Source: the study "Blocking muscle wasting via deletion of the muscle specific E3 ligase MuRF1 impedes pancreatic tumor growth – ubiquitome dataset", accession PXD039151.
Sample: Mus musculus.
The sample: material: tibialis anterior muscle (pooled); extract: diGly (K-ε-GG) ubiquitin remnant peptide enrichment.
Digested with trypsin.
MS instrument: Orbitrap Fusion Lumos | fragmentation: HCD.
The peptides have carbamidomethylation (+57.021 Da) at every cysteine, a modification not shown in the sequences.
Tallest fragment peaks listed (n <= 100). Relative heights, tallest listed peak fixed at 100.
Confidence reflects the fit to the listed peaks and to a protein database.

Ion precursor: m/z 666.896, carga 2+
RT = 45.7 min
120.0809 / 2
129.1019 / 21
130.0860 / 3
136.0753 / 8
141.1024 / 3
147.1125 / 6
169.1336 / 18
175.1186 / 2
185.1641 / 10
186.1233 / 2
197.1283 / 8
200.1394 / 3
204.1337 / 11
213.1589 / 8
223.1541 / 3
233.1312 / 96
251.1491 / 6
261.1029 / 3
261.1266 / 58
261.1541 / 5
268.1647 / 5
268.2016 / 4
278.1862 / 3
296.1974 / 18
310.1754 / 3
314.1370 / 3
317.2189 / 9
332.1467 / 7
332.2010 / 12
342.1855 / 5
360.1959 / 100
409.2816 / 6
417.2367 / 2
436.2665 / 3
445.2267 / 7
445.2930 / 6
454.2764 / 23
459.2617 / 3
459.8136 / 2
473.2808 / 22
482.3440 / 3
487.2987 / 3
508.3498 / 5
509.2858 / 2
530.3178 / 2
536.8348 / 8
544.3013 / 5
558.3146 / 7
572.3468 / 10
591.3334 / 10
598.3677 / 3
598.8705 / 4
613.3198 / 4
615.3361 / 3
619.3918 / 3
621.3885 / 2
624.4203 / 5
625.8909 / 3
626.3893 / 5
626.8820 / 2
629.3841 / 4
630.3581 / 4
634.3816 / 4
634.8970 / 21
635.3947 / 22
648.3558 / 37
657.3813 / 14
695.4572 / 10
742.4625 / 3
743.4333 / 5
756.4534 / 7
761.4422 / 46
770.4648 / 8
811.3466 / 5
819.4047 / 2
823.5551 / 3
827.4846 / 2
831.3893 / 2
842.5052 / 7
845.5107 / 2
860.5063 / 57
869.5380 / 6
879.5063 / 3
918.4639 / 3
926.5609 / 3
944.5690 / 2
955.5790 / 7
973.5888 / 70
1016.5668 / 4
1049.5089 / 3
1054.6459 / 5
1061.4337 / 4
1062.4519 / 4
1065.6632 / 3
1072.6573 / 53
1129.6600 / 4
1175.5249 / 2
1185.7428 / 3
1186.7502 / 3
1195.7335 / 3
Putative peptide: M(ox)IVIVLGHHLGK
Posterior probability: 0.99
Chemical formula: C61H105N17O14S | Monoisotopic mass: 1331.7748 Da | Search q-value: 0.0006 | Observed mass: 1331.777 Da | Termini: one end was not made by the enzyme | Order not fixed by the main ion series: none
Identified fragments:
- y_1+, 147.1125
- y_2+, 204.1337
- y_3+, 317.2189
- y_4+, 454.2764
- y_5+, 591.3334
- y_6+, 648.3558
- y_7+, 761.4422
- y_8+, 860.5063
- y_9+, 973.5888
- y_9++, 487.2987
- y_10+, 1072.6573
- y_10++, 536.8348
- y_11+, 1185.7428
- b_2+, 261.1266
- b_3+, 360.1959
- b_4+, 473.2808
- b_5+, 572.3468
- b_7+, 742.4625
- b_8+, 879.5063
- b_9+, 1016.5668
- b_10+, 1129.6600
- y_1-H2O+, 129.1019
- y_1-NH3+, 130.0860
- y_2-H2O+, 186.1233
- y_4-H2O+, 436.2665
- b_2-CH4SO+, 197.1283
- b_3-CH4SO+, 296.1974
- b_3-H2O+, 342.1855
- b_4-CH4SO+, 409.2816
- b_5-CH4SO+, 508.3498
- a_2+, 233.1312
- a_3+, 332.2010
- precursor-CH4SO++, 634.8970
- internal IV-CO, 185.1641
- internal IV, 213.1589
- internal HL-CO, 223.1541
- internal HL, 251.1491
- internal GHH, 332.1467
- internal LGHH, 445.2267
- precursor-CH4SO++ isotope, 635.3947
- y_11+ isotope, 1186.7502